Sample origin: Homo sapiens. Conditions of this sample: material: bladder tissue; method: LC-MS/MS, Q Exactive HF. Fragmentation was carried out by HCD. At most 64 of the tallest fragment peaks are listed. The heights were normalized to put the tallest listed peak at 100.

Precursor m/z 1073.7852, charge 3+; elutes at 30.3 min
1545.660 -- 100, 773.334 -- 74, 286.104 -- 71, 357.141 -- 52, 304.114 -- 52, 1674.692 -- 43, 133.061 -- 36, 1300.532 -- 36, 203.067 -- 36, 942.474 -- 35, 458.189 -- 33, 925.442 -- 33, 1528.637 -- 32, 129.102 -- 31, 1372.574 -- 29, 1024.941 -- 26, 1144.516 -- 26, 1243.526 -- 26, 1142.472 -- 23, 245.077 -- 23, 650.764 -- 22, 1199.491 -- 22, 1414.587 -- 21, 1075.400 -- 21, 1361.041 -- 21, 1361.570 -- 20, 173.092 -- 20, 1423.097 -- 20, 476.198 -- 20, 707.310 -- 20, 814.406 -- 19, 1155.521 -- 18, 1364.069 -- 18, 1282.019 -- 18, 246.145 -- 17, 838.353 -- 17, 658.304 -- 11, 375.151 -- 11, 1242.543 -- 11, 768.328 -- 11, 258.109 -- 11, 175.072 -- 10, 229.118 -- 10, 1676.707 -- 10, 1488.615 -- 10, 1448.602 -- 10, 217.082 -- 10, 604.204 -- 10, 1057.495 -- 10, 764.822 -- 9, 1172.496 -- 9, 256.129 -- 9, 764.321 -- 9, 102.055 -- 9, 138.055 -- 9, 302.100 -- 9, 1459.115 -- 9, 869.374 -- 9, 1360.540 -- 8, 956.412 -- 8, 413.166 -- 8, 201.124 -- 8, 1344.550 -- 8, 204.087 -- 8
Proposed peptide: SDTATGGESAGHATSSQEPSGC[Carbamidomethyl]SDQRPAEDLN
Probability correct: 99%
Other candidates: -
Molecular formula: C124H195N41O58S | Monoisotopic mass: 3218.3290 Da | Mass error: +1.5 ppm | Source protein: UBX domain-containing protein 4 (UBXN4, Q92575) | Position in protein: 165-196 | Protein's organism: Homo sapiens | Precursor neutral mass: 3218.334 Da | Stretches of unproven order: S1-D2, G6-A13, S15-Q17, G21-C22, P27-D30
Fragment matches:
1545.660,b17
773.334,b17(2+)
286.104,b3-H2O
357.141,b4-H2O
304.114,b3
1674.692,b18
133.061,y1
203.067,b2
942.474,y8
458.189,b5-H2O
925.442,y8-NH3
1528.637,b17-NH3
1372.574,y27(2+)
1144.516,y10
1243.526,b14
1142.472,b13
245.077,int. ED
1414.587,y28-NH3(2+)
1361.570,y12
173.092,int. TA
1423.097,y28(2+)
476.198,b5
814.406,y7
1364.069,y27-NH3(2+)
246.145,y2
658.304,y6
375.151,b4
1242.543,y24-NH3(2+)
258.109,int. QE
175.072,a2
229.118,y2-NH3
1448.602,y13
217.082,int. DT
604.204,int. PSGC[Carbamidomethyl]SD
1057.495,y9
764.822,b17-NH3(2+)
764.321,b17-H2O(2+)
102.055,imm. E
413.166,int. PAED
1344.550,y12-NH3